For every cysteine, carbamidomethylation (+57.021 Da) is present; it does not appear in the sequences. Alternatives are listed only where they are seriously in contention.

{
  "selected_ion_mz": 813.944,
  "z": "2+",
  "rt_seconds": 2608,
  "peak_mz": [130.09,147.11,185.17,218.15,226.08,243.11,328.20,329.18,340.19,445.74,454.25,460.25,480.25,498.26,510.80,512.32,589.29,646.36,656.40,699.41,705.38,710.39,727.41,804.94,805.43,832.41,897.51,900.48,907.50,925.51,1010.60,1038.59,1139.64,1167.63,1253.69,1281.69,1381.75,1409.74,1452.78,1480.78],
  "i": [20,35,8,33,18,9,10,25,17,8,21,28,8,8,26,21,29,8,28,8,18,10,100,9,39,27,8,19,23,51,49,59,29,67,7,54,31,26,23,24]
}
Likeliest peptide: RLLETNPTIENQAK
Confidence: high, 99%
Mods: none
Bond coverage: 8 of 13
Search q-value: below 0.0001
From protein: Coatomer subunit alpha-2 (KK1_023071, A0A151T0S4)
Position in protein: 963-976
Taxon: Cajanus cajan
Residues whose order the peaks leave open: R1-E4, T5-N6, P7-T8
Explained peaks: b6 at 727.41, b10 at 1167.63, b9 at 1038.59, b11 at 1281.69, b8 at 925.51, a9 at 1010.60, parent-NH3^2 at 805.43, y1 at 147.11, y2 at 218.15, a12 at 1381.75, a10 at 1139.64, y5 at 589.29, y4 at 460.25, b9-H2O^2 at 510.80, b12 at 1409.74, y3-NH3 at 329.18, b13 at 1480.78, y13-H2O at 1452.78, b8-H2O at 907.50, b8-H2O^2 at 454.25, b4 at 512.32, y1-NH3 at 130.09, y8 at 900.48, b12^2 at 705.38, y3-H2O at 328.20, b6-NH3 at 710.39, int NQ at 243.11, parent-H2O^2 at 804.94, a6 at 699.41, a8 at 897.51, a11 at 1253.69

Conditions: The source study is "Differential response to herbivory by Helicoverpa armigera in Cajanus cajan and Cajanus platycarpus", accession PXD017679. The sample was sourced from Cajanus cajan. Recorded for this sample: material: leaf. The sample was digested using trypsin. Spectrometer: Q Exactive HF.